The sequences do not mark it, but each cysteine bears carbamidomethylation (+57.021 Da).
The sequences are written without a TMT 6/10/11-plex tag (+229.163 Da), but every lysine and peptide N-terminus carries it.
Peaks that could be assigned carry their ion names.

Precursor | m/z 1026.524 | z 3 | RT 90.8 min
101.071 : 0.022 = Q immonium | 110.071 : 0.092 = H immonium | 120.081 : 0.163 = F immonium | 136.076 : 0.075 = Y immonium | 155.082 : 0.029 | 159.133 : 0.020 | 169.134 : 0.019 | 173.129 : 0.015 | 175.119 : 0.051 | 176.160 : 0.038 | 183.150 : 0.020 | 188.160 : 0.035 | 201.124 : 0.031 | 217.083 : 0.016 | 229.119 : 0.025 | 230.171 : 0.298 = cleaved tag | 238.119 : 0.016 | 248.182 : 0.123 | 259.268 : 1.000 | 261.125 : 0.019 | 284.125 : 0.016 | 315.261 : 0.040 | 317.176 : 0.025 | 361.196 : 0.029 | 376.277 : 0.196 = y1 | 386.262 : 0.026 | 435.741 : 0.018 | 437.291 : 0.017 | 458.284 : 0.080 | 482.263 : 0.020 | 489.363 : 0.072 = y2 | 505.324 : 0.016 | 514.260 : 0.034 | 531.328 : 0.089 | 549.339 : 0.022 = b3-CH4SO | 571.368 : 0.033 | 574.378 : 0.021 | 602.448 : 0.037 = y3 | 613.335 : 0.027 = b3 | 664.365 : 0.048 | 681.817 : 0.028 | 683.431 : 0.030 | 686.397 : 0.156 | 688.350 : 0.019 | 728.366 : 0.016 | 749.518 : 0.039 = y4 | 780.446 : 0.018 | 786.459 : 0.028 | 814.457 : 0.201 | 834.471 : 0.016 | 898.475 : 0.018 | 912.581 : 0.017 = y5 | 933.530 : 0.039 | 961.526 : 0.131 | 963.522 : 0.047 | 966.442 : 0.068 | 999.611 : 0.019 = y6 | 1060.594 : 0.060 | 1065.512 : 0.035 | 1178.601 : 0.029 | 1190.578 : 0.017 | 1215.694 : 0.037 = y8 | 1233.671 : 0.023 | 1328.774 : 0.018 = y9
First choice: M[Oxidation]VHNGIEYGDM[Oxidation]QLISESYFILK [very likely]
Modifications: oxidation on M1 and oxidation on M11
Calculated monoisotopic mass: 3076.5655 Da
Bond coverage: 9 of 21
Protein match: 6-phosphogluconate dehydrogenase, NADP(+)-dependent, decarboxylating (gndA, P80859)
Position in protein: 183-204
Observed mass: 3076.550 Da
Order not fixed by the main ion series: M1-H3, N4-L13, S15-E16

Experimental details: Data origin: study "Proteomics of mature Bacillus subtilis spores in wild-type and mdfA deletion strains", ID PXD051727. Source organism: Bacillus subtilis PY79. Sample details: strain: PY79; material: mature spores; extract: high pH reversed-phase peptide fraction; fraction: 4. The digest was prepared with trypsin. Instrument of acquisition: Orbitrap Fusion.